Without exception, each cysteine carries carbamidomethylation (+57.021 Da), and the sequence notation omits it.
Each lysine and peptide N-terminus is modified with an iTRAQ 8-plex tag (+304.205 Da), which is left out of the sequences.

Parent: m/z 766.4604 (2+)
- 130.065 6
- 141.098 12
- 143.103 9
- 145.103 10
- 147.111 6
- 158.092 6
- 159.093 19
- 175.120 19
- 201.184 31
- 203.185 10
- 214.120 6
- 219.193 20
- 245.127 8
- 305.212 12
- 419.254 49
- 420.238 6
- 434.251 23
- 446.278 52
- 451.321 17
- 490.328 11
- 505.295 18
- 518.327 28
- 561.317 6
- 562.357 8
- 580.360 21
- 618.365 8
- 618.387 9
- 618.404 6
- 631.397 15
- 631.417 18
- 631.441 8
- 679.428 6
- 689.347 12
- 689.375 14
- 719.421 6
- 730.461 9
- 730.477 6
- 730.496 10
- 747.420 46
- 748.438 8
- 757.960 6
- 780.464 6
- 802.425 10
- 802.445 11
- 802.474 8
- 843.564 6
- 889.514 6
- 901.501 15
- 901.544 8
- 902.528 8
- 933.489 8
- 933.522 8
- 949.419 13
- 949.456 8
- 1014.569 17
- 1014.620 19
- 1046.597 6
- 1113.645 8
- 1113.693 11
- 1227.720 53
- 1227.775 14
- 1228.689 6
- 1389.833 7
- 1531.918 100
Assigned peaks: y(1) at 175.120, y(4) at 446.278, y(7) at 689.347, y(8) at 802.445, y(9) at 901.501, y(11) at 1113.645, b(1) at 419.254, b(2) at 518.327, b(3) at 631.417, b(4) at 730.477, b(5) at 843.564, y(1)-NH3 at 158.092, y(2)-NH3 at 245.127, a(2) at 490.328, parent-NH3(2+) at 757.960, parent at 1531.918, tag ion at 305.212
Proposed peptides:
1. NVLVIGADALSR: secure, 99%
Modifications: only the fixed ones
Formula: C60[13C]7H118N19[15N]O20
Theoretical neutral mass: 1530.9036 Da
Mass error: +1.7 ppm
Share of listed intensity explained: 39%
Bond coverage: 7 of 11
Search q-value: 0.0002
Protein: beta-ketoacyl-[acyl-carrier-protein] synthase III (KASIII-1, D8KXZ1)
Location: 198-209
Species: Arachis hypogaea
Measured neutral mass: 1530.906 Da
Order taken from the database: G6-D8, A9-S11

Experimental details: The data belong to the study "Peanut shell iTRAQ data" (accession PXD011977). Biological source: Arachis hypogaea. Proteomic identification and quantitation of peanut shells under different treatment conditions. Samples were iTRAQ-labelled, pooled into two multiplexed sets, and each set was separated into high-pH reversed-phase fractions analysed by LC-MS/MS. The enzyme used for digestion was trypsin. Mass spectrometer: TripleTOF 5600.